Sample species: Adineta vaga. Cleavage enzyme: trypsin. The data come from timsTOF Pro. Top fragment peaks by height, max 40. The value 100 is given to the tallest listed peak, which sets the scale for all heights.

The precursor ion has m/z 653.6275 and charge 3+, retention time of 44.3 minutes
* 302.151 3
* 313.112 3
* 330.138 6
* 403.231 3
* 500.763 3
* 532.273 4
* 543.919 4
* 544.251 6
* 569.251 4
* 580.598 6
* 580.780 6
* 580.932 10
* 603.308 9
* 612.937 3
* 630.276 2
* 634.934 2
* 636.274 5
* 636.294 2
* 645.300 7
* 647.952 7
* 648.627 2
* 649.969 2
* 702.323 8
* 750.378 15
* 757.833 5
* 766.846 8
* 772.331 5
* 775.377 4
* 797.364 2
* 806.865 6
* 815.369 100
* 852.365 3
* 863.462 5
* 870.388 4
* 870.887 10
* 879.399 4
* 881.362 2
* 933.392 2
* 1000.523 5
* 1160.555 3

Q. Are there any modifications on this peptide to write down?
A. Reportable modification: yes; carbamidomethylation on C8.

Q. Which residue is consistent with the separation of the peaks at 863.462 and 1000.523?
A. The separation is 137.061, consistent with histidine (H) at residue mass 137.059.

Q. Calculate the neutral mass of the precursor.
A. Computed: 1957.861 Da. Method: (m/z − 1.00728) × 3.

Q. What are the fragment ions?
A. y3 +IDR 403.23 | y4 +E 532.27 | y5 +A 603.31 | y6 +F 750.38 | y7 +I 863.46 | y8 +H 1000.52 | y8++ 500.76 | y9 +C[+57.0215] 1160.56 | y9++ 580.78 | y10++ +E 645.30 | y11++ +N 702.32 | y12++ +E 766.85 | y13++ +P 815.37 | y13+++ 543.92 | y14++ +Q 879.40 | b3 +SNQ 330.14 | y10-H2O++ 636.29 | y12-H2O++ 757.83 | y14-H2O++ 870.39 | y14-NH3++ 870.89 | b3-NH3 313.11 | precursor-NH3+++ 647.95 | y13+++ isotope 544.25

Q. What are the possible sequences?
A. SNQPENEC[+57.0215]HIFAEIDR (high, 99%)